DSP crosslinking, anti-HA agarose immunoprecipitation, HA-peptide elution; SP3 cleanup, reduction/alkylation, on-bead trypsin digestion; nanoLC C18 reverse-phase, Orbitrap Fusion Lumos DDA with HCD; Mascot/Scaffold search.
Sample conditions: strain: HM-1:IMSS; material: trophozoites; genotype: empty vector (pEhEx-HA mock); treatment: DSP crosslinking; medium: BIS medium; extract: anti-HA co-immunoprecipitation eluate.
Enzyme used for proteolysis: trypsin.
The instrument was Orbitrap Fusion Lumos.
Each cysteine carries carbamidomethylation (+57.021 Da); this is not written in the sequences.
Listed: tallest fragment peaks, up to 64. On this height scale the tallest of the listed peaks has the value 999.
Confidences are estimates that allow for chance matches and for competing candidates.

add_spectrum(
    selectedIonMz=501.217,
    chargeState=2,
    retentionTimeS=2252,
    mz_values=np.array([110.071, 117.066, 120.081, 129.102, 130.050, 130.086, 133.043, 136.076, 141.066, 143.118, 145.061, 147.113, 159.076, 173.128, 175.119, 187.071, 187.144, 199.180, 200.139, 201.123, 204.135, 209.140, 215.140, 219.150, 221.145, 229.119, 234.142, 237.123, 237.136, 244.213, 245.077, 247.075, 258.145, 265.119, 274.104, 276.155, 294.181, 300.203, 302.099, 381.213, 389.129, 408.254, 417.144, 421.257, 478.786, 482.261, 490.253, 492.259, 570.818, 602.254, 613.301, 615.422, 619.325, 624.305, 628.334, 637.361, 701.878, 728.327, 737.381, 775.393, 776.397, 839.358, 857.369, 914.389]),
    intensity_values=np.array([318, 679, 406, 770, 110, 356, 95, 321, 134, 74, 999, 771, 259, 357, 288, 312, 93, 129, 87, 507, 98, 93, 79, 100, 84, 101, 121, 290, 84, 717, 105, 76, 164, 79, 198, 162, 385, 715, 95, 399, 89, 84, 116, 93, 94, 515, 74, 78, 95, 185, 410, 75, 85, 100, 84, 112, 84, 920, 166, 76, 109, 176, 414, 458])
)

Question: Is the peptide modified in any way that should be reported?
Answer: No.

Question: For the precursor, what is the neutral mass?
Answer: 1000.419 Da [(m/z − 1.00728) × 2].

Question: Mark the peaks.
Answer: 117.07 [a2]; 120.08 [immonium F]; 129.10 [y1-H2O]; 130.09 [y1-NH3]; 145.06 [b2]; 147.11 [y1]; 159.08 [int. GE-CO]; 187.07 [int. GE]; 245.08 [int. ED]; 247.08 [int. DM]; 274.10 [b3]; 294.18 [y2]; 302.10 [int. GED]; 381.21 [y3]; 389.13 [b4]; 482.26 [y4]; 613.30 [y5]; 728.33 [y6]; 839.36 [y7-H2O]; 857.37 [y7]; 914.39 [y8]

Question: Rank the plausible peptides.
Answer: SGEDMTSFK (prob. 99%)

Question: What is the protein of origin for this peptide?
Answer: Heat shock protein 90, putative (EHI_102270, C4MBP1), residues 461 to 469; it is shared, with other genes numbering 1.

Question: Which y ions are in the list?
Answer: y1, y2, y3, y4, y5, y6, y7 and y8.

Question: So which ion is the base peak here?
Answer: You are looking at b2 at m/z 145.061, which corresponds to the first 2 residues (SG), charge 1+.